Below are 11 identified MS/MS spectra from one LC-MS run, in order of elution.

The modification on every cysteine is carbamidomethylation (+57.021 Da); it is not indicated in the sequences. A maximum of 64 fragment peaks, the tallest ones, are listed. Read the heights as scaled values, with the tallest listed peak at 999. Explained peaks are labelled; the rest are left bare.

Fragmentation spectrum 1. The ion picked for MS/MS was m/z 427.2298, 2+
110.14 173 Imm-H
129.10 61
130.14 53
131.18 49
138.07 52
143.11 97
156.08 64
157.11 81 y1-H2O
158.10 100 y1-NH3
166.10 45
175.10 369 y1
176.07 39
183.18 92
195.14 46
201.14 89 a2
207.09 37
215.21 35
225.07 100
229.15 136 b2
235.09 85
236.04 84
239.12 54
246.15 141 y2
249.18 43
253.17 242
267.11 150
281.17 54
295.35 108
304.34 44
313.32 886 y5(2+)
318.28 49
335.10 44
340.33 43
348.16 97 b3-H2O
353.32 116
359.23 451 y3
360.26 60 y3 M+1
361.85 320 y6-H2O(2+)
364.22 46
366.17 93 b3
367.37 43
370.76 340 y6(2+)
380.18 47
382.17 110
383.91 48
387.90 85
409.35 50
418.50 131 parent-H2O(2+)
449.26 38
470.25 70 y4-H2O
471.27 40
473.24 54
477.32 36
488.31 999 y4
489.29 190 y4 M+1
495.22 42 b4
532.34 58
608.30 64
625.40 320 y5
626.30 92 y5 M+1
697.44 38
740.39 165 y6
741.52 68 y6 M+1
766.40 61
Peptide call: LDHEIAR
Conf.: secure, 99%
Close rivals: n/a
PTMs: none
Monoisotopic mass: 852.4454 Da
Mass error: -0.4 ppm
From protein: Uncharacterized protein YdcH (ydcH, P0ACW6)
Position in protein: 29-35
Measured neutral mass: 852.445 Da

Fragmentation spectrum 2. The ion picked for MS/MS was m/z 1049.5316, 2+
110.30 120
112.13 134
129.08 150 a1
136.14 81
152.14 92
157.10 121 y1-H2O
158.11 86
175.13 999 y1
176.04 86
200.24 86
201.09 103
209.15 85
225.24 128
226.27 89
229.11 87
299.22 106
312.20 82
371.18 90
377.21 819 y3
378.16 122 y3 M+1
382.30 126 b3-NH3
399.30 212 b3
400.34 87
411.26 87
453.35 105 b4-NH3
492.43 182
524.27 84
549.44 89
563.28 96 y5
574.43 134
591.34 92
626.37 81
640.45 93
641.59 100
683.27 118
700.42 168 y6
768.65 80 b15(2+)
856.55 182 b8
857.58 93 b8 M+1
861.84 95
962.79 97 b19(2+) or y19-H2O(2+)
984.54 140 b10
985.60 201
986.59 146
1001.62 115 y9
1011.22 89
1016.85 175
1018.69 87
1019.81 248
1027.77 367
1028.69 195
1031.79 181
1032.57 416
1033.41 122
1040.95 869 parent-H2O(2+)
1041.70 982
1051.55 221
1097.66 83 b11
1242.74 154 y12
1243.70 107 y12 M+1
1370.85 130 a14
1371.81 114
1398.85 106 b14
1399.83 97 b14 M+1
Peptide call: RIEAVTGEGAITTVHADSDR
Conf.: secure, 99%
Close rivals: n/a
PTMs: none
Monoisotopic mass: 2097.0451 Da
Mass error: +1.7 ppm
From protein: Alanine--tRNA ligase (alaS, Q8X3W8)
Position in protein: 694-713
Measured neutral mass: 2097.049 Da

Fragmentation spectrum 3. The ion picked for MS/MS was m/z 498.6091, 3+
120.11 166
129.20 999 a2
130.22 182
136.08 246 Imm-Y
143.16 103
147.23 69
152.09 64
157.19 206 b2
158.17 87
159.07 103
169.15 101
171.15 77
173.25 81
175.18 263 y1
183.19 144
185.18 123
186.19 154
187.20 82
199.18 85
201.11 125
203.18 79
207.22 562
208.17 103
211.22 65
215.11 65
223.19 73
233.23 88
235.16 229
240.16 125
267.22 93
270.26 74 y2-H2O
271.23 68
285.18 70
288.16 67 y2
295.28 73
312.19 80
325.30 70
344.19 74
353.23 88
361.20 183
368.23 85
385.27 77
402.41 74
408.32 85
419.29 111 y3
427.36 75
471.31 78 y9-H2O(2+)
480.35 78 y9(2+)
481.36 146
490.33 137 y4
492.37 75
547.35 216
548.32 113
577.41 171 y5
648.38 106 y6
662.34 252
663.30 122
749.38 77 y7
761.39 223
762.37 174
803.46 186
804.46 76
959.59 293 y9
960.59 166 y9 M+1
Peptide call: GVSYKPLTASAMLR
Conf.: secure, 99%
Close rivals: n/a
PTMs: none
Monoisotopic mass: 1492.8072 Da
Mass error: -1.1 ppm
From protein: Potassium-transporting ATPase ATP-binding subunit (kdpB, Q8X9F9)
Position in protein: 638-651
Measured neutral mass: 1492.805 Da

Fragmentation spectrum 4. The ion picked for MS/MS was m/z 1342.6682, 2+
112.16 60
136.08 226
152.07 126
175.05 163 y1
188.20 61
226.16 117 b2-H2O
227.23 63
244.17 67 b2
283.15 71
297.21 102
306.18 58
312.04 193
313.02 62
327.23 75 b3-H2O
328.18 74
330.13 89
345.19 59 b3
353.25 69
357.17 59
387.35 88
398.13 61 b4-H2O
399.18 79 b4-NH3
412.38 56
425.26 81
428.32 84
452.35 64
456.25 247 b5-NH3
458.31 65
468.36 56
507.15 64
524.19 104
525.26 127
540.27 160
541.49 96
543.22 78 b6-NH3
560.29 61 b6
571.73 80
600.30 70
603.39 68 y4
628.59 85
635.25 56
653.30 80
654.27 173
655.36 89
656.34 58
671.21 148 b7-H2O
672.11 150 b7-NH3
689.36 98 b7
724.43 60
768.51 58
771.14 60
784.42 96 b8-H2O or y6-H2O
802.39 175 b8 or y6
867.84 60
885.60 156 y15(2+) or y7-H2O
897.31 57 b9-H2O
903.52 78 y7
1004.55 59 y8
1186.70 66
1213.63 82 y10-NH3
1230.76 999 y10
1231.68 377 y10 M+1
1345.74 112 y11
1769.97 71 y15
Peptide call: QDTAGSELLPQAKDPETTAQWIER
Conf.: secure, 99%
Close rivals: n/a
PTMs: none
Monoisotopic mass: 2683.3089 Da
Mass error: +4.8 ppm
From protein: Uncharacterized protein YbiB (ybiB, P30177)
Position in protein: 257-280
Measured neutral mass: 2683.322 Da

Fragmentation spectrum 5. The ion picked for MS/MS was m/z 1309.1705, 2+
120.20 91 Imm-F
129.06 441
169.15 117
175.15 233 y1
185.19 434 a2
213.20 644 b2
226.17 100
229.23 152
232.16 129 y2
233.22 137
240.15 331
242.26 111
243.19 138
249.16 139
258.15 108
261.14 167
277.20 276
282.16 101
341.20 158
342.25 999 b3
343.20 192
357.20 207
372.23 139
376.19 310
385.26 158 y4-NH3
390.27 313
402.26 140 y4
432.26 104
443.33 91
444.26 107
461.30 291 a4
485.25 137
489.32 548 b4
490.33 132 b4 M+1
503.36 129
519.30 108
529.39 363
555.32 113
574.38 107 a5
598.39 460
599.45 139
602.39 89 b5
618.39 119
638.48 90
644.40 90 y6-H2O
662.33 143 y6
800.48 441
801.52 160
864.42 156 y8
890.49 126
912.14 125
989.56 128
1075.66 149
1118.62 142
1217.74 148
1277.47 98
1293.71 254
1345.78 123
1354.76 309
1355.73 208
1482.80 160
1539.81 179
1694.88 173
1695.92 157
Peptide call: IVEFIEKPDQPQTLDSDIM[Oxidation]AVGR
Conf.: probable, 90%
Close rivals: n/a
PTMs: oxidation on M19
Monoisotopic mass: 2616.3105 Da
Mass error: +6.1 ppm
From protein: UTP--glucose-1-phosphate uridylyltransferase (galF, P0AAB7)
Position in protein: 192-214
Measured neutral mass: 2616.326 Da

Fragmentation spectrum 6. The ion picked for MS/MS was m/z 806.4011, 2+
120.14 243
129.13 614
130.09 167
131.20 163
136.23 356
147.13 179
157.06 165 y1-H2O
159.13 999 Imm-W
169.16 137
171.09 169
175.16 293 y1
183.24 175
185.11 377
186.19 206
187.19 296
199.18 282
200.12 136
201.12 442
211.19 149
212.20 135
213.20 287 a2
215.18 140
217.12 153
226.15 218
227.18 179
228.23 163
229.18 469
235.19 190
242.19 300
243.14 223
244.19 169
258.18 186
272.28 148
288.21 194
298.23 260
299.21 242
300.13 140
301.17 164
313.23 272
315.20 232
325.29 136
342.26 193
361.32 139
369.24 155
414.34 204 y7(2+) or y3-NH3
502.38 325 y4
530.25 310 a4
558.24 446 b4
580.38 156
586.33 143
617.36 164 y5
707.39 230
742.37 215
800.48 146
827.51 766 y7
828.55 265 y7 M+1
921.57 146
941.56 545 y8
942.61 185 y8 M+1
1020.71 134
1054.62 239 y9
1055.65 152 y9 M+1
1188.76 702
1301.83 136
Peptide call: [Gln->pyro-Glu]-QEMWINPLDAQKR
Conf.: secure, 98%
Close rivals: n/a
PTMs: cyclisation to pyroglutamate on the N-terminus
Monoisotopic mass: 1610.7875 Da
Mass error: +0.1 ppm
From protein: Dimethyl sulfoxide reductase DmsA (dmsA, P18775)
Position in protein: 722-734
Measured neutral mass: 1610.788 Da

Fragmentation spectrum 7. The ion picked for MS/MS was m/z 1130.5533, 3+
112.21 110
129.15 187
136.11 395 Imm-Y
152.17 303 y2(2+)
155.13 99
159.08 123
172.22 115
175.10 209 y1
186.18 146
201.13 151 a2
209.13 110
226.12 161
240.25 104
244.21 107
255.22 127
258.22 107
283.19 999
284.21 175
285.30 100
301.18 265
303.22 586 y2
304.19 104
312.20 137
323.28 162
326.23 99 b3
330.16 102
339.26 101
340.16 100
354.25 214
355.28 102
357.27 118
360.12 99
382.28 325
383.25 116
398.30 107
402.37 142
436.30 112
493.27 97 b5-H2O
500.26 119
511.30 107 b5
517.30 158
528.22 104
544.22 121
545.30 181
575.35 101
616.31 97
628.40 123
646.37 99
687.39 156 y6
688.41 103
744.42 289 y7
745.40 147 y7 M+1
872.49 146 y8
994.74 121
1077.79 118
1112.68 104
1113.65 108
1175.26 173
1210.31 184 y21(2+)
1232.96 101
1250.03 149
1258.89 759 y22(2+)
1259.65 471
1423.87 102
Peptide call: DIPGQVYTPPQLGTYYYAFNTQKGPTADQR
Conf.: probable, 90%
Close rivals: n/a
PTMs: none
Monoisotopic mass: 3388.6364 Da
Mass error: +0.5 ppm
From protein: Periplasmic murein peptide-binding protein MppA (mppA, P77348)
Position in protein: 279-308
Measured neutral mass: 3388.638 Da

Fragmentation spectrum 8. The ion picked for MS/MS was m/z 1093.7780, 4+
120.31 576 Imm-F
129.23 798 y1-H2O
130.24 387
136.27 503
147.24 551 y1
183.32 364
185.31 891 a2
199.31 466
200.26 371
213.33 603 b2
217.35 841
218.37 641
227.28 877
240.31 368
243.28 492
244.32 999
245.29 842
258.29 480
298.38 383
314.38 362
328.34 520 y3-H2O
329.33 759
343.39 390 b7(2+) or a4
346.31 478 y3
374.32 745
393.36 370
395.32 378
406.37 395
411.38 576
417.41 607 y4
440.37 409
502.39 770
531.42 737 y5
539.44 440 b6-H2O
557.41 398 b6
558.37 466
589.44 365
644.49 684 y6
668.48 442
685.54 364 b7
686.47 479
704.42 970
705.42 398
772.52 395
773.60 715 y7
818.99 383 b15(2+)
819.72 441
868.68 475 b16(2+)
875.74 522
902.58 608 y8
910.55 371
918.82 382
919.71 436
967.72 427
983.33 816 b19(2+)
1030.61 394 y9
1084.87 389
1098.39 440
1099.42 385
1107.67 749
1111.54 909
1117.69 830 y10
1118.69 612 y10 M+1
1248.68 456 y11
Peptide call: VLGTGEKPAWHFTPDVTAGFTPEPSPFEQMSQEELNAQAK
Conf.: secure, 99%
Close rivals: n/a
PTMs: none
Monoisotopic mass: 4371.0794 Da
Mass error: +0.8 ppm
From protein: Periplasmic murein peptide-binding protein MppA (mppA, P77348)
Position in protein: 326-365
Measured neutral mass: 4371.083 Da

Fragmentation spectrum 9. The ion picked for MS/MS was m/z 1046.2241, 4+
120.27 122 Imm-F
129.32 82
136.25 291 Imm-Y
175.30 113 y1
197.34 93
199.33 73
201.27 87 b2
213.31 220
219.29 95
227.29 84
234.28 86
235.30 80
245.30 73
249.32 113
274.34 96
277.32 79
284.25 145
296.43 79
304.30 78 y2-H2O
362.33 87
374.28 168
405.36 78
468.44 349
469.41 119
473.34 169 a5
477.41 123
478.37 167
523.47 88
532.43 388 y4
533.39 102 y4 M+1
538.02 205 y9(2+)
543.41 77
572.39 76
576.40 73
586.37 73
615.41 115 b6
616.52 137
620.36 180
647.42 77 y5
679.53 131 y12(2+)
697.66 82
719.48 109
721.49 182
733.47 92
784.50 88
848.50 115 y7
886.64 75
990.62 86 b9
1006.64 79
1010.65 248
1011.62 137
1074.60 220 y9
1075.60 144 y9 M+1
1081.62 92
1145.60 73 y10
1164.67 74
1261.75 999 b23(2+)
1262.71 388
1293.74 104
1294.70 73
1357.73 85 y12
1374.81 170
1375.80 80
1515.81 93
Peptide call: VTGDKNPDYTGTYVFTNDFAALMSDTPDAPESNDPLM[Oxidation]R
Conf.: probable, 90%
Close rivals: n/a
PTMs: oxidation on M37
Monoisotopic mass: 4180.8518 Da
Mass error: +3.7 ppm
From protein: Galactose-1-phosphate uridylyltransferase (galT, A0A9Q7EEE9)
Position in protein: 61-98
Measured neutral mass: 4180.867 Da

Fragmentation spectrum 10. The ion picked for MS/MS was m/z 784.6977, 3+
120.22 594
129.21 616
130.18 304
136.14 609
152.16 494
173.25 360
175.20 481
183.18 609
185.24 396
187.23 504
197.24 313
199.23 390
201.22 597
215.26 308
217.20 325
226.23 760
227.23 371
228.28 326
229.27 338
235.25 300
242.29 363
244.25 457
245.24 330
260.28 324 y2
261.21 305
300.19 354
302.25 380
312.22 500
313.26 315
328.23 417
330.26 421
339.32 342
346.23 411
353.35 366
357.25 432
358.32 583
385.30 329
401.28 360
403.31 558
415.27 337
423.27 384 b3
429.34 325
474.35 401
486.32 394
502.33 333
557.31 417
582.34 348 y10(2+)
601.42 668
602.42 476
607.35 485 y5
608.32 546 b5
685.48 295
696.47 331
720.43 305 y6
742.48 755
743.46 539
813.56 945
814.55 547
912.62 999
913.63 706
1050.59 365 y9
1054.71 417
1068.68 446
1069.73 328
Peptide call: MMCANPQLNELDNTISEMLK
Conf.: probable, 90%
Close rivals: n/a
PTMs: only the fixed ones
Monoisotopic mass: 2351.0630 Da
Mass error: +3.5 ppm
From protein: Heat shock protein HslJ (hslJ, P52644)
Position in protein: 91-110
Measured neutral mass: 2351.071 Da

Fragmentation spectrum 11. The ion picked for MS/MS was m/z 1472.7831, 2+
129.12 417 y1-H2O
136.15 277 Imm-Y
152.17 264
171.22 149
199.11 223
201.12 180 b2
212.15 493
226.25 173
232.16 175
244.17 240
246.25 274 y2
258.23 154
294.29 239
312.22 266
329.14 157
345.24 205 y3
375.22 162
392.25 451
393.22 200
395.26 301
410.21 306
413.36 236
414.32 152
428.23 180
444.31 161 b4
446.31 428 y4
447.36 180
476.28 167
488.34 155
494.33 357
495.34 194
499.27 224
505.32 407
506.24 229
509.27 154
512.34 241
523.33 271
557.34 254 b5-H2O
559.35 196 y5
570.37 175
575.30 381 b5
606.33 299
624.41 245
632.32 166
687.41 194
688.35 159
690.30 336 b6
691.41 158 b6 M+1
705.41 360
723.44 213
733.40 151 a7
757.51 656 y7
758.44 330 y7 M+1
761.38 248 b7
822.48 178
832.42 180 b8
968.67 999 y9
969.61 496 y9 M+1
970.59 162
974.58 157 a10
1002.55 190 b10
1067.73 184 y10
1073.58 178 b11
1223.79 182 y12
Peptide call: VTDKMDAAGLAWAIYDGVVPNPTITVVK
Conf.: secure, 99%
Close rivals: n/a
PTMs: none
Monoisotopic mass: 2943.5416 Da
Mass error: +3.4 ppm
From protein: Lactaldehyde reductase (fucO, P0A9S2)
Position in protein: 50-77
Measured neutral mass: 2943.552 Da

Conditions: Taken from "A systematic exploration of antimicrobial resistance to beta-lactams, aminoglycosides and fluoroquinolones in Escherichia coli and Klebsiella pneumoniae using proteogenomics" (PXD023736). The sample derives from Escherichia coli. Clinical Escherichia coli and Klebsiella pneumoniae isolates were profiled by whole genome sequencing, broth microdilution susceptibility testing and shotgun proteomics to see which antimicrobial resistance proteins can be detected by LC-MS/MS and explain resistance to beta-lactams, aminoglycosides and fluoroquinolones. Protein abundances, including porins, were compared between resistant and susceptible isolates. Sample conditions: material: cell pellet; medium: Mueller-Hinton II broth; time: overnight culture. enzyme=trypsin. Spectra were recorded on Orbitrap Fusion Lumos using HCD fragmentation. Fragment m/z values are accurate only to about 0.5.